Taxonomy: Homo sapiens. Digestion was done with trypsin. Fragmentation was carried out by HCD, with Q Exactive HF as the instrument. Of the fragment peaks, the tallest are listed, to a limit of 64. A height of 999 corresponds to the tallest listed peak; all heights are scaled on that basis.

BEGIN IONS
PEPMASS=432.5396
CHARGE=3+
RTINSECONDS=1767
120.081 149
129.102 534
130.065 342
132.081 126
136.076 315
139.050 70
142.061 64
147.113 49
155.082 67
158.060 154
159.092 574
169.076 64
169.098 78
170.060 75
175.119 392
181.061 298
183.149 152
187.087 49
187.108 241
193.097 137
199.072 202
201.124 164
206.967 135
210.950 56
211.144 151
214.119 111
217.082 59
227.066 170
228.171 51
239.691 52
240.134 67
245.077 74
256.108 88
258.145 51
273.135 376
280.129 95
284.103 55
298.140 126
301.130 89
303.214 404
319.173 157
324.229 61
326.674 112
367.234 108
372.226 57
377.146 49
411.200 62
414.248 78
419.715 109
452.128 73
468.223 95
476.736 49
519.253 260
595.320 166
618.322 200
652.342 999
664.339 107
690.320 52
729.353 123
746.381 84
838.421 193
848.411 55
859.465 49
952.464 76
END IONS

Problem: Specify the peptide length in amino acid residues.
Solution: Length: 10 residues.

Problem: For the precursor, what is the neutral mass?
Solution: Multiplying (m/z − 1.00728) by 3 gives a neutral mass of 1294.597 Da.

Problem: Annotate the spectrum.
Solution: immonium Y (136.076), immonium W (159.092), y1+ (175.119), a2+ (217.082), b2-H2O+ (227.066), b2+ (245.077), y2+ (303.214), y5++ (326.674), y6-NH3++ (411.200), y3-H2O+ (414.248), y6++ (419.715), y7-NH3++ (468.223), y7++ (476.736), y4+ (595.320), y5+ (652.342), y6+ (838.421), y7+ (952.464)

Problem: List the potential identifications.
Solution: EDVNWGYEKR
Posterior probability: 0.99

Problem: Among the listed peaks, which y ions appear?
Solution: y1, y2, y4, y5, y6 and y7.

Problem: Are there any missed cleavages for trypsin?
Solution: 1: after K9.